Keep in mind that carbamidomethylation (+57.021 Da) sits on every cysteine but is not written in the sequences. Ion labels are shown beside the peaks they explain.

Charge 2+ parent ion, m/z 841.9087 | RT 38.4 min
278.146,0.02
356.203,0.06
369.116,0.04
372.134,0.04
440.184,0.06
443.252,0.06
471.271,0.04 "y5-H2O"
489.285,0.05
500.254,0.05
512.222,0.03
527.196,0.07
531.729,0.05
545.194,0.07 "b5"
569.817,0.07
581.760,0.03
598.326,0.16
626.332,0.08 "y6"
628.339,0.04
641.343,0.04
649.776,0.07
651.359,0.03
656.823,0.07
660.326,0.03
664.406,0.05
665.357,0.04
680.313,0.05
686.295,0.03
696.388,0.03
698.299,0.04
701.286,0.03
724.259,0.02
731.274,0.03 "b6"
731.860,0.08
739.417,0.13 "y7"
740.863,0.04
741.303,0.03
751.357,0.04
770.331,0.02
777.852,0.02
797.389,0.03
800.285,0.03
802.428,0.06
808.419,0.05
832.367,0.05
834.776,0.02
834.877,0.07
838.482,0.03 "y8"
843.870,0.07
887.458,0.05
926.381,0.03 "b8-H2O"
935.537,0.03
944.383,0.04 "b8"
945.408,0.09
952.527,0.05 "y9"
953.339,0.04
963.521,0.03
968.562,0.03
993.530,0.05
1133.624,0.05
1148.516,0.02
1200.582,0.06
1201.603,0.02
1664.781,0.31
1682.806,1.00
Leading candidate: EGWN[Deamidated]GWNVLHTAAAR [0.85]; alternatively something else [0.15]
Modifications: deamidation on N4
Precursor mass error: +4.0 ppm
Bonds covered: 5 of 14
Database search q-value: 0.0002
Protein match: NADH-quinone oxidoreductase (nuoG, A0A0H3C8S6)
Residues: 473-487
Neutral mass: 1681.803 Da
Residues the ladder does not order: E1-G5, H10-R15

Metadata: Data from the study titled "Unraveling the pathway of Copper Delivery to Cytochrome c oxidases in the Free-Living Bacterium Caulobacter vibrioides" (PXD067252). The material is from Caulobacter vibrioides NA1000. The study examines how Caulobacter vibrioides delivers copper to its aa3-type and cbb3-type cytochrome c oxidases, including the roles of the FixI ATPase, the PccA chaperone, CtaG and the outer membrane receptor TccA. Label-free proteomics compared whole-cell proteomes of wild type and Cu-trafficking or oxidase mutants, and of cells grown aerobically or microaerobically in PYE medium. Conditions of this sample: strain: NA1000; material: whole cells. Protease: trypsin. MS/MS acquired on timsTOF Pro.